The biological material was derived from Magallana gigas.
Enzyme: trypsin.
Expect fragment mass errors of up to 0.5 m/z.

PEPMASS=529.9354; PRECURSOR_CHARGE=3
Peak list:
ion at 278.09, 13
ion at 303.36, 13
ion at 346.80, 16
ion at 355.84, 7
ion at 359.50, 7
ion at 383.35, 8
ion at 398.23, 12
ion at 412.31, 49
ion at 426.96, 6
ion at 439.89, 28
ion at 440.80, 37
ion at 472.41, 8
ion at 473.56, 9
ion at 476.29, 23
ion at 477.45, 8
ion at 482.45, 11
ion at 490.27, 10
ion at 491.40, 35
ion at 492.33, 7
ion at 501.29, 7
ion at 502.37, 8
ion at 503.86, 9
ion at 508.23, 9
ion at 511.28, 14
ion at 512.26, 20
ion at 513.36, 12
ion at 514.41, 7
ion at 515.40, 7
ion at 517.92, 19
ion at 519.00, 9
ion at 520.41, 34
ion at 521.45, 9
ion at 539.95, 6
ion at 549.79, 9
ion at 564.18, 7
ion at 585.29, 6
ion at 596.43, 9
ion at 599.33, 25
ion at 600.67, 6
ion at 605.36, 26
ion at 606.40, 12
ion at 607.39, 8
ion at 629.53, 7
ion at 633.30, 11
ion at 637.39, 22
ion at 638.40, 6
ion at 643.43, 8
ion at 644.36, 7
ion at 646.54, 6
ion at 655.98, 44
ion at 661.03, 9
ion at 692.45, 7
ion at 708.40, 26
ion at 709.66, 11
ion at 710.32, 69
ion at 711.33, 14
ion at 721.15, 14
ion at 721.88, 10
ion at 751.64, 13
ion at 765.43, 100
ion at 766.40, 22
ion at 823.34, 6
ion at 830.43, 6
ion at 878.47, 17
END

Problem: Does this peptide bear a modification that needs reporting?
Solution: Yes, report oxidation on M1.

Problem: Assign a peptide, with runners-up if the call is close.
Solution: M(+15.99)YSPSQIGAFVLMK
Est. probability: 99%
Runners-up: none

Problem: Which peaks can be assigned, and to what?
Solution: 278.09 (y2) | 490.27 (y4) | 637.39 (y5) | 708.40 (y6) | 765.43 (y7) | 383.35 (y7^2) | 878.47 (y8) | 439.89 (y8^2) | 503.86 (y9^2) | 398.23 (b3) | 710.32 (b6) | 823.34 (b7) | 412.31 (b7^2) | 440.80 (b8^2) | 476.29 (b9^2) | 549.79 (b10^2) | 599.33 (b11^2) | 655.98 (b12^2) | 564.18 (b5-H2O) | 721.15 (y13^2 or b13^2) | 638.40 (y5 M+1) | 711.33 (b6 M+1) | 766.40 (y7 M+1)

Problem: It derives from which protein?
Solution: Stress-70 protein, mitochondrial (CGI_10016162, K1P9D0), residues 176 to 189; number of other genes with the same peptide: 3.

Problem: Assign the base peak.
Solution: Ion y7 is the peak at m/z 765.43: the last 7 residues (GAFVLMK), charge 1+.